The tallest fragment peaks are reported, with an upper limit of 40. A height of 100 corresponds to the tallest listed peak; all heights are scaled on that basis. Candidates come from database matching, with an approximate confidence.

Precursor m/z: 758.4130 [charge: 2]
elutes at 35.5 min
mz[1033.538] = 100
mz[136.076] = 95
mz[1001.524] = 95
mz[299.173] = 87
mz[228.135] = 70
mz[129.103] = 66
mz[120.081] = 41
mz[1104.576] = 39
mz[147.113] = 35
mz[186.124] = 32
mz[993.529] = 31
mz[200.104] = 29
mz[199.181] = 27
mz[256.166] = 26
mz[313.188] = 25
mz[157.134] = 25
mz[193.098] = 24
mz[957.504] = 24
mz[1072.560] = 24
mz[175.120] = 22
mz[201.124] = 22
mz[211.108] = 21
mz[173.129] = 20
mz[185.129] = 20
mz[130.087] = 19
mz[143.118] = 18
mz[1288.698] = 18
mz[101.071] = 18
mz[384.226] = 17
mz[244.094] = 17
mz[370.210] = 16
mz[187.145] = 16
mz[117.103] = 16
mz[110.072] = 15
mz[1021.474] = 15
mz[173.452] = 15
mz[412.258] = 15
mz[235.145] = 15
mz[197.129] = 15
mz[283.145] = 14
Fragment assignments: Q immonium at 101.071, y1-H2O+ at 129.103, y1-NH3+ at 130.087, y1+ at 147.113, b2-NH3+ at 211.108, b2+ at 228.135, internal ALA at 256.166, b3+ at 299.173, internal QAL at 313.188, internal QALA at 384.226, b4+ at 412.258, y10+ at 1033.538, y11+ at 1104.576, y13+ at 1288.698
Best hit: VQALAPSATLAMSQK
Certainty: 90%
PTMs: none | Elemental formula: C65H114N18O21S | Calculated mass: 1514.8127 Da | Explained intensity: 44% | Bond coverage: 5 of 14 | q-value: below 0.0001 | Precursor neutral mass: 1514.811 Da

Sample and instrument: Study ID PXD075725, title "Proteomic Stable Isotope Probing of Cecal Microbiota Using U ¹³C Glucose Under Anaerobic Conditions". Experimental condition: organism: mouse cecal microbiota; treatment: 100% U-13C glucose labelling; medium: deoxygenated M9 medium with 0.3 g/L sodium thioglycolate; setting: anaerobic incubation. Digestion was done with trypsin. The spectra come from Orbitrap Fusion Lumos, and fragmentation was by HCD.